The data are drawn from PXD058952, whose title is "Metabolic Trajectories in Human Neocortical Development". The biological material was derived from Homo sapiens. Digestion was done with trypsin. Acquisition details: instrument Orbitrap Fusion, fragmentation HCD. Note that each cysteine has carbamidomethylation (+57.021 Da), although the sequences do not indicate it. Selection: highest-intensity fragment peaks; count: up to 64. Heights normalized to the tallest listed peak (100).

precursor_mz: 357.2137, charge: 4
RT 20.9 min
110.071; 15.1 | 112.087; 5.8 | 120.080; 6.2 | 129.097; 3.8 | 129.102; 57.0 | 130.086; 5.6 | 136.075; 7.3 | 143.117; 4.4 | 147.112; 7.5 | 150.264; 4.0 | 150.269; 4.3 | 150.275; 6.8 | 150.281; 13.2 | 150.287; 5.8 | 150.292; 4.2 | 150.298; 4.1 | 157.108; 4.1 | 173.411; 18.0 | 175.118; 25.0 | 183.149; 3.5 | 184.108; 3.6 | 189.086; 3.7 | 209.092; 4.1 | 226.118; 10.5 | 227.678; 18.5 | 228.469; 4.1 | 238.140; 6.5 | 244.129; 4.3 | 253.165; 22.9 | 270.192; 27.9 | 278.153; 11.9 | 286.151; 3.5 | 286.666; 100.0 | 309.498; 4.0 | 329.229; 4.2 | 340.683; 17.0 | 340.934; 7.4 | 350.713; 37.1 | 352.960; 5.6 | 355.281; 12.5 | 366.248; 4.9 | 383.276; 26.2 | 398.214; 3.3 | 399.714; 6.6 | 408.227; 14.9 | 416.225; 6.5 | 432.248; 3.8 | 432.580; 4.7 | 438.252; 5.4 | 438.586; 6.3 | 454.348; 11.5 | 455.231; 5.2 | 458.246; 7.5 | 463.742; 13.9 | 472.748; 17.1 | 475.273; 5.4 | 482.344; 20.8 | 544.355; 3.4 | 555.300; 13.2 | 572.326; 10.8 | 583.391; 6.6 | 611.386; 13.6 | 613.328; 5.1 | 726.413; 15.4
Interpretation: IRLVEDKPGSRR (0.99)
PTMs: none | Chemical formula: C60H108N22O18 | Mass error: +3.1 ppm | Intensity explained: 62% | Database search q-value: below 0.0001 | Measured neutral mass: 1424.826 Da | Order taken from the database: G9-R11
Ion assignments:
110.071; 15.1 <?> | 112.087; 5.8 <imm R-NH3> | 120.080; 6.2 <?> | 129.097; 3.8 <?> | 129.102; 57.0 <?> | 130.086; 5.6 <?> | 136.075; 7.3 <?> | 143.117; 4.4 <?> | 147.112; 7.5 <?> | 150.264; 4.0 <?> | 150.269; 4.3 <?> | 150.275; 6.8 <?> | 150.281; 13.2 <?> | 150.287; 5.8 <?> | 150.292; 4.2 <?> | 150.298; 4.1 <?> | 157.108; 4.1 <y1-H2O> | 173.411; 18.0 <?> | 175.118; 25.0 <y1> | 183.149; 3.5 <?> | 184.108; 3.6 <?> | 189.086; 3.7 <?> | 209.092; 4.1 <?> | 226.118; 10.5 <?> | 227.678; 18.5 <?> | 228.469; 4.1 <?> | 238.140; 6.5 <y4(2+)> | 244.129; 4.3 <DK internal> | 253.165; 22.9 <b2-NH3> | 270.192; 27.9 <b2> | 278.153; 11.9 <y5-NH3(2+)> | 286.151; 3.5 <?> | 286.666; 100.0 <y5(2+)> | 309.498; 4.0 <?> | 329.229; 4.2 <?> | 340.683; 17.0 <?> | 340.934; 7.4 <?> | 350.713; 37.1 <y6(2+)> | 352.960; 5.6 <?> | 355.281; 12.5 <a3> | 366.248; 4.9 <b3-NH3> | 383.276; 26.2 <b3> | 398.214; 3.3 <PGSR internal> | 399.714; 6.6 <y7-NH3(2+)> | 408.227; 14.9 <y7(2+)> | 416.225; 6.5 <?> | 432.248; 3.8 <?> | 432.580; 4.7 <?> | 438.252; 5.4 <y11(3+)> | 438.586; 6.3 <y11(3+) iso1> | 454.348; 11.5 <a4> | 455.231; 5.2 <?> | 458.246; 7.5 <y4-NH3> | 463.742; 13.9 <y8-H2O(2+)> | 472.748; 17.1 <y8(2+)> | 475.273; 5.4 <y4> | 482.344; 20.8 <b4> | 544.355; 3.4 <?> | 555.300; 13.2 <y5-NH3> | 572.326; 10.8 <y5> | 583.391; 6.6 <a5> | 611.386; 13.6 <b5> | 613.328; 5.1 <?> | 726.413; 15.4 <b6>